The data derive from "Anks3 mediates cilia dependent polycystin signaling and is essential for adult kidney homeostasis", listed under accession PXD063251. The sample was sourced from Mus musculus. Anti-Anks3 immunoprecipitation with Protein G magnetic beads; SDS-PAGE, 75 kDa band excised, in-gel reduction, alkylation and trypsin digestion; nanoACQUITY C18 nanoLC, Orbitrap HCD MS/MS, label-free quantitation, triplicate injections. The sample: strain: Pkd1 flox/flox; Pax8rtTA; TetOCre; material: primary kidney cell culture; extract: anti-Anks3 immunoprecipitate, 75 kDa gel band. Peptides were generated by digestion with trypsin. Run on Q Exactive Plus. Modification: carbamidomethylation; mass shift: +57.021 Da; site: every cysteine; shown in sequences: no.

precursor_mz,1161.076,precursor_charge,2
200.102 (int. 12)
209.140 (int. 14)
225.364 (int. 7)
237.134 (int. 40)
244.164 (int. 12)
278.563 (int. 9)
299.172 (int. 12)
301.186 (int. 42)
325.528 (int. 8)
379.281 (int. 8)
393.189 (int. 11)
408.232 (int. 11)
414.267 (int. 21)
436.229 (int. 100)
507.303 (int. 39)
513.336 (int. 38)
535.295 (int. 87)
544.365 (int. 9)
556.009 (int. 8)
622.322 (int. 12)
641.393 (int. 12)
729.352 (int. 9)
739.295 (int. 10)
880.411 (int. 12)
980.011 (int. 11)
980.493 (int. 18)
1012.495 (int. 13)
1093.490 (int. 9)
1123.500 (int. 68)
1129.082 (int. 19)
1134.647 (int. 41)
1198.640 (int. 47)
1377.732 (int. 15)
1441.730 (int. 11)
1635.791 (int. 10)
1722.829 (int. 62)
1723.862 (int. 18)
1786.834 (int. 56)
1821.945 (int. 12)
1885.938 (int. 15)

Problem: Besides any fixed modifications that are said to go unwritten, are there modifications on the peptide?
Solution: Yes, namely oxidation on M15.

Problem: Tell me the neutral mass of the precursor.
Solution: 2320.137 Da, which is the difference m/z − 1.00728 multiplied by 2.

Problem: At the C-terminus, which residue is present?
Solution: It is lysine (K).

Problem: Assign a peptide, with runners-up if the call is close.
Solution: AQVHVSEEGGEPEAM[Oxidation]LQVLGPK (0.98)

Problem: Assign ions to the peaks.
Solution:
  436.229 b4+
  535.295 b5+
  1123.500 b11+
  1786.834 y17+
  1198.640 y11+
  301.186 y3+
  1134.647 y11-CH4SO+
  237.134 internal VH
  507.303 a5+
  513.336 y5+
  414.267 y4+
  1885.938 y18+
  1377.732 y14-CH4SO+
  209.140 internal VH-CO
  244.164 y2+
  622.322 b6+
  880.411 b8+
  641.393 y6+
  200.102 b2+
  299.172 b3+
  1441.730 y14+
  408.232 a4+

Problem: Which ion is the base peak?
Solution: You are looking at b4+ at m/z 436.229, which corresponds to the first 4 residues (AQVH), charge 1+.

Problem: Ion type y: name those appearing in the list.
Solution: y2, y3, y4, y5, y6, y11, y14, y17 and y18.

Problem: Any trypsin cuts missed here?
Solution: Zero missed sites.